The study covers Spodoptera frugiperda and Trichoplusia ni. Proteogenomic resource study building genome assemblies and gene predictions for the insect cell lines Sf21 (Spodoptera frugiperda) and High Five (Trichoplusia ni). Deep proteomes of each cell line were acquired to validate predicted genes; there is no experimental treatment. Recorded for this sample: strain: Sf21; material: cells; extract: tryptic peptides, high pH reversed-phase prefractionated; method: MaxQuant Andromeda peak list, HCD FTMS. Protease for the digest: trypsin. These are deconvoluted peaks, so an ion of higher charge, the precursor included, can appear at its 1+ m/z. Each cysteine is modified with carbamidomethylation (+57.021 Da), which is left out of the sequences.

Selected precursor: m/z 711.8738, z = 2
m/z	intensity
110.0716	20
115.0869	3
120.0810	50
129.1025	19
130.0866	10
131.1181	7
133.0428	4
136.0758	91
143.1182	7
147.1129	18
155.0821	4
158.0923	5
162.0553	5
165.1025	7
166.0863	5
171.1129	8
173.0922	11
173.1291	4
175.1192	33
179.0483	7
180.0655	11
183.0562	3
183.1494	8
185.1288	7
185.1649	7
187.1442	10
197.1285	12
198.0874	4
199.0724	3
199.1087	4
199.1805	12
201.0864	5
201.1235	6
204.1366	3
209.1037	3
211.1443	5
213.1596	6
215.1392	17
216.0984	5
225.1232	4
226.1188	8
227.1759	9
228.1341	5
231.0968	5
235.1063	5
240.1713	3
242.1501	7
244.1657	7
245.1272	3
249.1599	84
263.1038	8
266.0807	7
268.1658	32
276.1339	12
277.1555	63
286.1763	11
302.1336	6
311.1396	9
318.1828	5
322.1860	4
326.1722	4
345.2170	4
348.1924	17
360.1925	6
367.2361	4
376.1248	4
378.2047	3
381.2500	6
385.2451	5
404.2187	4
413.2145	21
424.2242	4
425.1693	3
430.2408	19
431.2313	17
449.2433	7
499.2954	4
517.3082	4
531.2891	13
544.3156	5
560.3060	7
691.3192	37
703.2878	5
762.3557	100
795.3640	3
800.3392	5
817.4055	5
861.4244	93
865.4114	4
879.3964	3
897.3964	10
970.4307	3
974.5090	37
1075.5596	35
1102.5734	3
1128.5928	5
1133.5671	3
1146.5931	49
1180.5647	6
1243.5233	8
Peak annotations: y1 = 175.1192, y4 = 430.2408, y5 = 531.2891, y6 = 691.3192, y7 = 762.3557, y8 = 861.4244, y9 = 974.5090, y10 = 1075.5596, y11 = 1146.5931, b2 = 277.1555, b3 = 348.1924, b4 = 449.2433, y1-17 = 158.0923, y2-17 = 245.1272, y4-17 = 413.2145, y11-18 = 1128.5928, b4-18 = 431.2313, b5-18 = 544.3156, a2 = 249.1599, int. VA-28 = 143.1182, int. AT-18 = 155.0821, int. VA = 171.1129, int. AT = 173.0922, int. LA = 185.1288, int. LV-28 = 185.1649, int. TL-28 = 187.1442, int. TL-18 = 197.1285, int. TP = 199.1087, int. LV = 213.1596, int. TL = 215.1392, int. LAT-18 = 268.1658, int. LAT = 286.1763, int. ATLV = 385.2451, immonium C(cam) = 133.0428, immonium Y = 136.0758
Candidate: YLATLVACTPASR
Estimated confidence: 0.99
Other possibilities: none close
Modifications: only the fixed ones
Calculated mass: 1421.7337 Da
Error: -0.4 ppm
Matched intensity: 67%
Bond coverage: 9 of 12
Order taken from the database: Y1-L2, P10-S12